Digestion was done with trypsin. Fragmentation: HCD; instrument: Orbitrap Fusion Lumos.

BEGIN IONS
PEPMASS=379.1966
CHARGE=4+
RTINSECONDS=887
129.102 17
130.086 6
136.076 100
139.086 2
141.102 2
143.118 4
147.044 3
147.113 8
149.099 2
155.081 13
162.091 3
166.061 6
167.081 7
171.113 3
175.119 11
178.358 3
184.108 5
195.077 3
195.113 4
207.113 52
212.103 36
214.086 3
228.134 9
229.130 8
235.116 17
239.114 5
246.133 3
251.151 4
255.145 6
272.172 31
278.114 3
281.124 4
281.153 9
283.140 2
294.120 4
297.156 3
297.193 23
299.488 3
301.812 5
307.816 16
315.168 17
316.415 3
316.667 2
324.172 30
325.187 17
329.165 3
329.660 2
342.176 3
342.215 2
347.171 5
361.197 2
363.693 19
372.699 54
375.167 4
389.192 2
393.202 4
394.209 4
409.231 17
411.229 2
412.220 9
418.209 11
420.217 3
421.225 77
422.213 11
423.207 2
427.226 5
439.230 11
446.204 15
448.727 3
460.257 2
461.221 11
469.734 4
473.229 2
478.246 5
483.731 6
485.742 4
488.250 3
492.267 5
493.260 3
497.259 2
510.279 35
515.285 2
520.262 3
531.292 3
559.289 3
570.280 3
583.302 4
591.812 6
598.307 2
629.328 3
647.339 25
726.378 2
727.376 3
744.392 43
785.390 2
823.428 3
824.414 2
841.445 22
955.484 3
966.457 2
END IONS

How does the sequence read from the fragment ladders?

The precursor m/z of 379.1966 at charge 4+ translates to a neutral mass of 1512.757 Da.

Reading from the C-terminal end, the y series starts at water plus a proton (19.018):
y1 175.119: +156.101 = R
y2 272.172: +97.053 = P
y3 409.231: +137.059 = H
y4 510.279: +101.048 = T
y5 647.339: +137.060 = H
y6 744.392: +97.053 = P
y7 841.445: +97.053 = P
y8 955.484: +114.039 = N
Between the last y ion and the whole peptide (MH+): 558.28 = an unresolved gap

b series from the N-terminal end, starting value H+ (1.007):
b ion 446.204: +445.197 = an unresolved gap
b ion 559.289: +113.085 = L/I

Together the steps give <445.197>LNPPHTHPR, with each open stretch written as its mass. Mass does not tell L from I, so L stands for either.

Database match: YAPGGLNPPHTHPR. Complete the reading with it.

The gap of 445.197 is YAPGG, calculated 445.196.
Peptide mass: 1512.759 Da (calculated).

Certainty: 99%
Fragment ions: 136.08 immonium Y, 421.23 y7^2+, 372.70 y6^2+, 207.11 a2, 744.39 y6, 212.10 internal-NP, 510.28 y4, 272.17 y2, 324.17 y5^2+, 647.34 y5, 841.45 y7, 363.69 y6-H2O^2+, 325.19 internal-LNP, 315.17 y5-H2O^2+, 409.23 y3, 446.20 b5, 155.08 internal-PG, 175.12 y1, 418.21 a5, 439.23 internal-PGGLN, 228.13 internal-LN, 281.15 y7^3+, 412.22 y7-H2O^2+, 591.81 y11^2+, 255.15 y2-NH3, 184.11 internal-NP-CO, 427.23 y12^3+, 478.25 y8^2+, 492.27 y4-H2O, 239.11 internal-HT, 143.12 internal-GL-CO, 195.11 internal-PP, 469.73 y8-NH3^2+, 583.30 y11-NH3^2+, 531.29 a6, 559.29 b6, 629.33 y5-H2O, 171.11 internal-GL, 570.28 internal-PPHTH, 823.43 y7-H2O, 955.48 y8, 342.18 internal-GGLN, 726.38 y6-H2O, 473.23 internal-PHTH, 824.41 y7-NH3, 283.14 internal-APGG